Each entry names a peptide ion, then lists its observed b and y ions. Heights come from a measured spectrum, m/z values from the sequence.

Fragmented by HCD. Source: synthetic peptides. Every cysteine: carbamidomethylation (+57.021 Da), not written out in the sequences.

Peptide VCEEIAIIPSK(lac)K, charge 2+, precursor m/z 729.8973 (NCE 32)
147.113 19 y1
347.229 10 y2
434.261 8 y3
531.314 100 y4
644.398 16 y5
702.313 3 b6
757.482 5 y6
828.519 29 y7
941.603 13 y8
1070.646 1 y9
1199.688 3 y10

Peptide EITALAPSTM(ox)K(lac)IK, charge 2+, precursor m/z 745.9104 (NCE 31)
147.113 18 y1
243.134 32 b2
260.197 7 y2
344.182 12 b3
398.218 4 y6^2
415.219 44 b4
446.744 22 y7^2
460.313 5 y3
482.263 1 y8^2
528.303 14 b5
574.323 2 y10^2
599.340 9 b6
607.348 1 y4
624.847 2 y11^2
708.396 5 y5
795.428 7 y6
892.481 100 y7
963.518 61 y8
1076.602 26 y9
1147.639 8 y10
1248.687 20 y11

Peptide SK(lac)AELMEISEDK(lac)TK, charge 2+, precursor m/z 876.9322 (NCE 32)
147.113 8 y1
248.160 6 y2
288.155 100 b2
359.193 73 b3
448.277 14 y3
488.235 36 b4
511.256 1 y8^2
563.304 16 y4
601.319 11 b5
633.318 1 y10^2
653.298 1 b11^2
692.346 12 y5
732.360 9 b6
733.358 3 y12^2
753.356 1 b12^2
779.378 57 y6
833.416 2 y13^2
861.402 4 b7
892.462 26 y7
974.486 1 b8
1021.505 33 y8
1061.518 1 b9
1152.545 46 y9
1190.561 1 b10
1265.629 28 y10
1394.672 15 y11
1465.709 34 y12

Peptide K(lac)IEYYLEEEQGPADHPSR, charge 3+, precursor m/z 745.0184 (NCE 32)
175.119 37 y1
262.151 5 y2
306.148 1 y5^2
314.207 100 b2
359.204 47 y3
390.193 13 y7^2
418.704 2 y8^2
441.734 4 b6^2
443.250 10 b3
482.733 2 y9^2
496.263 31 y4
547.255 4 y10^2
606.313 4 b4
611.290 12 y5
611.776 4 y11^2
635.298 4 b9^2
676.297 5 y12^2
682.327 3 y6
727.838 3 b11^2
732.839 5 y13^2
769.377 3 b5
779.379 3 y7
814.371 11 y14^2
836.401 26 y8
960.424 17 y16^2
964.460 7 y9
1011.503 6 b7
1016.966 1 y17^2
1093.502 2 y10
1140.546 2 b8
1222.545 7 y11
1351.587 9 y12
1464.671 1 y13

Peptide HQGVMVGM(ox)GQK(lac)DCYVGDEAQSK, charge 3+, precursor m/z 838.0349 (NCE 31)
147.113 93 y1
234.145 47 y2
323.146 41 b3
339.159 41 y6^2
362.203 12 y3
417.204 8 y8^2
433.241 24 y4
562.283 51 y5
652.324 12 b6
709.345 3 b7
734.332 100 y7
833.400 28 y8

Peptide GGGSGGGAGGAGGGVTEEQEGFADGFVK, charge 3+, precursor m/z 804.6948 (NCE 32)
115.050 6 b2
147.113 34 y1
172.072 4 b3
197.128 2 y3^2
246.181 24 y2
316.125 10 b5
373.147 4 b6
392.205 4 y7^2
393.250 10 y3
450.271 40 y4
501.205 7 b8
549.267 1 y10^2
558.227 4 b9
565.298 31 y5
613.788 1 y11^2
615.248 1 b10
636.335 46 y6
678.309 3 y12^2
686.285 24 b11
743.307 8 b12
783.404 40 y7
800.328 5 b13
840.425 100 y8
857.350 24 b14
956.418 27 b15
969.468 39 y9
1057.466 12 b16
1097.526 14 y10
1186.508 7 b17
1226.569 12 y11
1315.551 8 b18
1355.611 11 y12
1443.609 2 b19
1456.659 19 y13
1555.728 2 y14
1572.652 1 b20
1629.674 1 b21

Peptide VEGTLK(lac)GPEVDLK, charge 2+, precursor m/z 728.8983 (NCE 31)
147.113 65 y1
229.118 29 b2
260.197 29 y2
286.140 14 b3
379.208 3 y7^2
387.187 15 b4
474.292 6 y4
500.271 4 b5
535.808 6 y9^2
700.388 24 y6
757.409 100 y7
854.462 1 b8
957.525 53 y8
983.504 1 b9
1070.609 16 y9
1171.657 4 y10
1197.600 1 b11
1228.678 16 y11

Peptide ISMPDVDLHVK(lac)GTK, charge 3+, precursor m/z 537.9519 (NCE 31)
147.113 24 y1
201.123 39 b2
248.160 7 y2
305.182 15 y3
332.164 1 b3
371.216 7 y6^2
427.758 11 y7^2
485.272 4 y8^2
505.298 18 y4
534.806 20 y9^2
544.244 1 b5
592.320 24 y10^2
604.366 13 y5
640.846 100 y11^2
643.312 1 b6
706.366 11 y12^2
741.425 15 y6
749.882 7 y13^2
758.339 1 b7
854.509 17 y7
871.423 1 b8
969.536 21 y8
1008.482 1 b9
1068.605 5 y9
1183.632 8 y10
1280.684 20 y11

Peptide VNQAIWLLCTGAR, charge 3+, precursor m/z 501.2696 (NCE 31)
175.119 18 y1
202.616 1 y4^2
214.119 8 b2
246.156 6 y2
282.632 3 y5^2
303.178 15 y3
339.174 7 y6^2
342.177 11 b3
404.225 44 y4
413.214 19 b4
526.298 16 b5
564.256 100 y5
677.340 74 y6
712.378 22 b6
790.424 23 y7
825.462 8 b7
976.503 5 y8
1089.587 1 y9
1160.625 3 y10

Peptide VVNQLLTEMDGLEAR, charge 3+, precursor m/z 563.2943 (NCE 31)
175.119 33 y1
199.144 17 b2
244.645 1 y4^2
246.156 41 y2
313.187 9 b3
330.669 3 y6^2
375.199 28 y3
396.189 8 y7^2
441.246 32 b4
488.283 12 y4
545.304 88 y5
554.330 39 b5
660.331 100 y6
667.414 13 b6
768.461 2 b7
791.372 63 y7
794.904 1 y14^2
897.504 4 b8
920.414 22 y8
1021.462 20 y9
1028.544 3 b9
1134.546 8 y10

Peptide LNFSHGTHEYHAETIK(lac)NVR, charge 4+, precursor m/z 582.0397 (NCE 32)
175.119 100 y1
228.134 49 b2
274.187 8 y2
294.677 14 y4^2
311.178 1 y7^3
351.219 3 y5^2
388.230 8 y3
462.235 2 b4
465.546 13 b12^3
508.560 4 b13^3
512.236 5 b9^2
557.281 2 y13^3
570.312 34 y9^2
576.288 5 y14^3
588.346 49 y4
599.294 8 b5
621.975 16 y15^3
650.985 42 y16^3
651.844 6 y10^2
656.315 1 b6
662.297 10 b11^2
684.657 4 b17^3
700.008 50 y17^3
701.430 29 y5
738.023 72 y18^3
757.363 12 b7
762.337 9 b13^2
802.478 22 y6
812.861 7 b14^2
835.418 4 y13^2
863.929 17 y14^2
869.403 12 b15^2
931.521 9 y7
969.461 2 b16^2
975.974 7 y16^2
1002.558 18 y8
1023.464 1 b9
1139.617 5 y9
1302.680 5 y10

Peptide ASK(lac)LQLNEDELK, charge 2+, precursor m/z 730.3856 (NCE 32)
147.113 85 y1
159.076 22 b2
260.197 64 y2
359.193 100 b3
374.180 3 y6^2
389.239 39 y3
430.722 1 y7^2
472.277 39 b4
504.266 26 y4
536.269 1 b9^2
551.293 6 y9^2
600.335 13 b5
633.309 22 y5
651.351 6 y10^2
657.333 2 b11^2
694.867 1 y11^2
747.352 70 y6
827.462 1 b7
860.436 77 y7
988.495 79 y8
1071.532 6 b9
1101.579 76 y9
1301.695 6 y10
1313.658 1 b11

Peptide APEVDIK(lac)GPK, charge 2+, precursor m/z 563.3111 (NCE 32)
147.113 29 y1
169.097 38 b2
244.166 100 y2
298.140 20 b3
301.187 18 y3
397.208 4 b4
413.221 2 b7^2
414.745 1 y7^2
441.732 2 b8^2
479.266 1 y8^2
501.303 16 y4
527.793 75 y9^2
614.387 9 y5
729.414 29 y6
825.435 2 b7
828.483 39 y7
882.457 1 b8
957.525 42 y8
1054.578 4 y9

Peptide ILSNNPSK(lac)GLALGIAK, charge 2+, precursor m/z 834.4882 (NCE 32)
147.113 20 y1
218.150 32 y2
227.175 40 b2
314.207 7 b3
331.234 7 y3
388.255 33 y4
471.803 1 y9^2
492.261 3 b9^2
501.340 28 y5
515.319 1 y10^2
542.293 12 b5
563.845 15 y11^2
572.377 18 y6
620.867 6 y12^2
640.864 1 b12^2
685.461 5 y7
721.404 7 y14^2
726.378 5 b7
742.482 43 y8
761.435 1 b15^2
777.946 3 y15^2
926.494 2 b8
942.598 14 y9
1029.630 14 y10
1096.600 1 b10
1126.683 100 y11
1240.726 12 y12
1337.742 2 b13
1354.769 3 y13
1441.801 10 y14
1554.885 1 y15